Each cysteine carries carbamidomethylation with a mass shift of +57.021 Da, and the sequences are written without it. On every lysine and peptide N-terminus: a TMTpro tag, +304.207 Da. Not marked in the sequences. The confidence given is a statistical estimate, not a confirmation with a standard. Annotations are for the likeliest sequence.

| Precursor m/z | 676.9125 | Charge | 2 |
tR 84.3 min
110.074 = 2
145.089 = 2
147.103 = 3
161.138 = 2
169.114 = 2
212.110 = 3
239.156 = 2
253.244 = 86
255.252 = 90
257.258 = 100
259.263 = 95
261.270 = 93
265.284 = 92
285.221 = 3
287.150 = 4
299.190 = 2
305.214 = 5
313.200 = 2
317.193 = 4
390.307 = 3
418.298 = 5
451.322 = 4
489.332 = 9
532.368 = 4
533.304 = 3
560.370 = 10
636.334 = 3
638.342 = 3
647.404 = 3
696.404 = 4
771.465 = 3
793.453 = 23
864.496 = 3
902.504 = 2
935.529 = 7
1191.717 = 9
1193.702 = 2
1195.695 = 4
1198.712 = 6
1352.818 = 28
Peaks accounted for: 451.32 = y1, 696.40 = y3, 793.45 = y4, 864.50 = y5, 935.53 = y6, 418.30 = b1, 489.33 = b2, 560.37 = b3, 771.47 = b5, 902.50 = b6, 390.31 = a1, 532.37 = a3, 1352.82 = precursor, 305.21 = tag ion
First choice: IAAPNMK
Confidence: 90%
Mods: only the fixed ones; Calculated mass: 1351.8143 Da; Intensity explained: 15%; Cleavages seen: 6 of 6; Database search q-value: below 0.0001; Neutral mass: 1351.810 Da

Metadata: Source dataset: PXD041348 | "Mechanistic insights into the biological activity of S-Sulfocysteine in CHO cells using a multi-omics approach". Taxonomy: Cricetulus griseus. The proteins underwent trypsin digestion. Spectra from timsTOF Pro.